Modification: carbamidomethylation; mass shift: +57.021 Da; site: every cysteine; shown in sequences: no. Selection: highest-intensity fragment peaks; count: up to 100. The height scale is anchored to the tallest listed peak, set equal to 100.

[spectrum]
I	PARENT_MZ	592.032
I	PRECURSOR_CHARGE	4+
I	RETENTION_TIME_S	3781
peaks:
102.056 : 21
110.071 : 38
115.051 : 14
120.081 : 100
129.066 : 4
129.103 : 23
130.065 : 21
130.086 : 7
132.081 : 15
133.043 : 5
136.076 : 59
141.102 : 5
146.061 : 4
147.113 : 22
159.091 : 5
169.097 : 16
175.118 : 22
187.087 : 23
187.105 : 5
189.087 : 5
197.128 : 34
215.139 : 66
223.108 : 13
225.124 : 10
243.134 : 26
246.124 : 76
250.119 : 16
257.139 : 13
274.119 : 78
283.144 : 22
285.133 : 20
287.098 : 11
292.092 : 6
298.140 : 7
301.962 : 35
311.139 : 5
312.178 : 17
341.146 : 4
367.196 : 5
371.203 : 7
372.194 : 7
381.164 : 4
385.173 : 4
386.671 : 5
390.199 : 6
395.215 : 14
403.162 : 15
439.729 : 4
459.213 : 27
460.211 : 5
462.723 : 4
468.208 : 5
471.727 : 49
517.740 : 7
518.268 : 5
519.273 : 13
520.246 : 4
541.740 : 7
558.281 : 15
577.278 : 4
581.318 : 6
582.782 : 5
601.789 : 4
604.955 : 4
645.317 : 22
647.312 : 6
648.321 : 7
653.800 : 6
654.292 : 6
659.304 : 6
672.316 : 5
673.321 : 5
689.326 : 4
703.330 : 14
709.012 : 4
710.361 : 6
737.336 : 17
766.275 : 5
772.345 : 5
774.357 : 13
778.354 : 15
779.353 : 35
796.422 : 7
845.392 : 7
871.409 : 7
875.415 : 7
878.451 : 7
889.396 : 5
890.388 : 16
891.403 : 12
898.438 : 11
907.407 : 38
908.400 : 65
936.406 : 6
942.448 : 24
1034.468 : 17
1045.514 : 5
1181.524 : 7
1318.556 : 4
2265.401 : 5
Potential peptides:
- ELFYSFHRDEVPAESVM[+15.9949]HR [0.99]
Modified residues: oxidation on M17
Calculated monoisotopic mass: 2364.0957 Da
Explained intensity: 40%
Cleavages seen: 12 of 18
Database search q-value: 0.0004
Observed mass: 2364.099 Da
Order not shown by the fragments: E1-L2, S5-H7, R8-V11
Matched peaks: {"175.118": "y1", "312.178": "y2", "459.213": "y3", "558.281": "y4", "645.317": "y5", "774.357": "y6", "845.392": "y7", "942.448": "y8", "471.727": "y8++", "604.955": "y15+++", "659.304": "y16+++", "243.134": "b2", "390.199": "b3", "462.723": "b7++", "395.215": "y3-CH4SO", "581.318": "y5-CH4SO", "710.361": "y6-CH4SO", "878.451": "y8-CH4SO", "439.729": "y8-CH4SO++", "577.278": "y10-NH3++", "225.124": "b2-H2O", "372.194": "b3-H2O", "653.800": "b10-H2O++", "654.292": "b10-NH3++", "703.330": "b11-H2O++", "102.056": "a1", "215.139": "a2", "298.140": "internal-PAE", "385.173": "internal-PAES", "110.071": "Imm-H", "120.081": "Imm-F", "136.076": "Imm-Y"}
Likely co-fragmented peptide: SWEMEFSHK (2+, m/z 590.76): y1 147.113, b2 274.119, y3 371.203, b3 403.162, y4 518.268, y5 647.312, y6 778.354

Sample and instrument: Source species: Arabidopsis thaliana. Conditions of this sample: strain: Columbia-0; genotype: wild type. The proteins were cleaved with trypsin. Measured on Q Exactive HF (HCD).